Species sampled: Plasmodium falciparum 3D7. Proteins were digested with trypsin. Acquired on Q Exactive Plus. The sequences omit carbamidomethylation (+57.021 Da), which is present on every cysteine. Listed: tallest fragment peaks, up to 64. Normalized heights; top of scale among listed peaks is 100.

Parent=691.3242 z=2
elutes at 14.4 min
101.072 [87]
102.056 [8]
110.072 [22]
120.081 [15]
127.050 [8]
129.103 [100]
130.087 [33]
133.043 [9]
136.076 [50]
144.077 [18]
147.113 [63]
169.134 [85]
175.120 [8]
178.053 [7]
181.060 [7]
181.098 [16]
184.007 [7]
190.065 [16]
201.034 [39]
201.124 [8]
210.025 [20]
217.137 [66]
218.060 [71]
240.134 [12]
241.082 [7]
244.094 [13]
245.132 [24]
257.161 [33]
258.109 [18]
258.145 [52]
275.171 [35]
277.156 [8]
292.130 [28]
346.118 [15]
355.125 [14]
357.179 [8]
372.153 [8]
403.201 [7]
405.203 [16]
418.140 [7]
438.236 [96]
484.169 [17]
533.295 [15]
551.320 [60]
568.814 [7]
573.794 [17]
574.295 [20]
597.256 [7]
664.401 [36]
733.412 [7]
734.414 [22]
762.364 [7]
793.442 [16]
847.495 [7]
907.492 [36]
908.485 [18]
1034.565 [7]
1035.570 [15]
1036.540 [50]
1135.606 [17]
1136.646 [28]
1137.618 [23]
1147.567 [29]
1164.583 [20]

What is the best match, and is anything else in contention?
GCQENEILYQK
Confidence in the match: confident, 99%

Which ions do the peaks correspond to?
{"147.11": "y1", "275.17": "y2", "438.24": "y3", "551.32": "y4", "664.40": "y5", "793.44": "y6", "907.49": "y7", "1036.54": "y8", "1164.58": "y9", "218.06": "b2", "346.12": "b3", "129.10": "y1-H2O", "130.09": "y1-NH3", "257.16": "y2-H2O", "258.15": "y2-NH3", "1147.57": "y9-NH3", "573.79": "y9-H2O++", "574.30": "y9-NH3++", "190.07": "a2", "244.09": "int EN", "258.11": "int QE", "277.16": "int LY", "292.13": "int YQ", "357.18": "int NEI", "372.15": "int QEN", "418.14": "int CQE", "101.07": "Imm-Q", "102.06": "Imm-E", "133.04": "Imm-C(cam)", "136.08": "Imm-Y"}

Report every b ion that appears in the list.
b2 and b3.

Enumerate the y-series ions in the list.
y1, y2, y3, y4, y5, y6, y7, y8 and y9.

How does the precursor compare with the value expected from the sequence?
The theoretical value, m/z 691.3245, yields a relative error of -0.4 ppm.

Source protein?
Uncharacterized protein (PF3D7_1229700, C6S3K8), residues 63 to 73.